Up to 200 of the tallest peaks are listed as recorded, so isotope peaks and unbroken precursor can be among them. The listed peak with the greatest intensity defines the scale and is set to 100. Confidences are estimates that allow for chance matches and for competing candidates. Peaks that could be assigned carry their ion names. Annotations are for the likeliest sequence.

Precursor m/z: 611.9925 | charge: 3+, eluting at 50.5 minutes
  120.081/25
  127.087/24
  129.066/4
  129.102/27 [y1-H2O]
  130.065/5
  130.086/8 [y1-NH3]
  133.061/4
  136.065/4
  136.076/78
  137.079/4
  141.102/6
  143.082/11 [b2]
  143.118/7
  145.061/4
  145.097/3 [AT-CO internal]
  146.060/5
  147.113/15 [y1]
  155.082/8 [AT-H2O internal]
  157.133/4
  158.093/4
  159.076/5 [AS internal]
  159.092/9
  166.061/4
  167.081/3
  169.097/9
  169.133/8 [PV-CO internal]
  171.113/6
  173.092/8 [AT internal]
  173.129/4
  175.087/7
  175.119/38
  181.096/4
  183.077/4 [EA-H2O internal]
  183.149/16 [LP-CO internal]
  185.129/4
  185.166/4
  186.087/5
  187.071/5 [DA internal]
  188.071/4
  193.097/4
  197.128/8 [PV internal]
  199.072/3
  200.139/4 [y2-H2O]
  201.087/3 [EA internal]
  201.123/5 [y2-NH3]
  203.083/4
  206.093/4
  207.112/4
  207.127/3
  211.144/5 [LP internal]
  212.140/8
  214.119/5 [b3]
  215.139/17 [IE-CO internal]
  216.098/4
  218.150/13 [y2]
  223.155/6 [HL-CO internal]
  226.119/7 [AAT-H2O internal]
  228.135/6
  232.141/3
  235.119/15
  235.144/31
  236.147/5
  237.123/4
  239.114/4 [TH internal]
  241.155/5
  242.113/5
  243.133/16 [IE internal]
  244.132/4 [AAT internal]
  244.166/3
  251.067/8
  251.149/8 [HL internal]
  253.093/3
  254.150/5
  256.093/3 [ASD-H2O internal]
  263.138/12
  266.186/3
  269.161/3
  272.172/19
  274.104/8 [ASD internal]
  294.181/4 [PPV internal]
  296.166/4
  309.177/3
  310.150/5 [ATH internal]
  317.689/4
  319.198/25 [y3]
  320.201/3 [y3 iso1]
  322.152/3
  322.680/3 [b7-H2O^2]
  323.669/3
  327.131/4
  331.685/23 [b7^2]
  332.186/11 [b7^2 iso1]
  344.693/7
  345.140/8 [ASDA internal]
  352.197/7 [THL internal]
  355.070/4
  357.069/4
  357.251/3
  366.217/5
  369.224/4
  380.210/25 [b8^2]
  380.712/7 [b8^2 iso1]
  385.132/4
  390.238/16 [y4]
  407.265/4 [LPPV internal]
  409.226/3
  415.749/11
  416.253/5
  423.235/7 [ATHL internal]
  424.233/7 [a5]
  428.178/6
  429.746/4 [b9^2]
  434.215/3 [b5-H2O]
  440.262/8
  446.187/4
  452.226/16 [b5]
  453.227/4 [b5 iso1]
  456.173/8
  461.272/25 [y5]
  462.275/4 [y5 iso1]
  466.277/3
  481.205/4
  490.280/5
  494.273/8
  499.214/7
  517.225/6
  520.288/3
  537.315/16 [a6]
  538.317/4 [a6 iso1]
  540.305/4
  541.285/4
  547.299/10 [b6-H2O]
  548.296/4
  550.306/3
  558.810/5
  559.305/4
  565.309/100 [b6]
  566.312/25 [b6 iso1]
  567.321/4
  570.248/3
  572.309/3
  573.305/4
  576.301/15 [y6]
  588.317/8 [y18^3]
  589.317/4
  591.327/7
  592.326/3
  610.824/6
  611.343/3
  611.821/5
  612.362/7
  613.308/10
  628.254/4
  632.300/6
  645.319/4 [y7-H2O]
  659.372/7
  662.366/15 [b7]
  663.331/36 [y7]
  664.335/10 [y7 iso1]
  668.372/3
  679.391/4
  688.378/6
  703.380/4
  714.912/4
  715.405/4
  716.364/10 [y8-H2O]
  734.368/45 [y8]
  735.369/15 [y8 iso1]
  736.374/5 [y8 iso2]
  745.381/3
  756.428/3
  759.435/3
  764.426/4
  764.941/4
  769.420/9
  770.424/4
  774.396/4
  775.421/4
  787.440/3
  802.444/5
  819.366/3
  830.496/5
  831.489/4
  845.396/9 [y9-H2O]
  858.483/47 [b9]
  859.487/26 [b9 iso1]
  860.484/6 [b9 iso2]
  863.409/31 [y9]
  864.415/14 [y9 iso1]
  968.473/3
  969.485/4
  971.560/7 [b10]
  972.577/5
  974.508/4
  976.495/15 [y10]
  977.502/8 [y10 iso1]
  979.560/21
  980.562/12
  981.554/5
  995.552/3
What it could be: {"AAATHLPPVIEASDAATAK": "99%"}
Mods: none
Calculated monoisotopic mass: 1832.9632 Da
Matched intensity: 53%
Backbone bonds with an ion: 17 of 18
Species: Salpingoeca rosetta

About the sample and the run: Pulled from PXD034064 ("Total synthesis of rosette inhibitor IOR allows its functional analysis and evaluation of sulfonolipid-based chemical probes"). Cleaved with trypsin.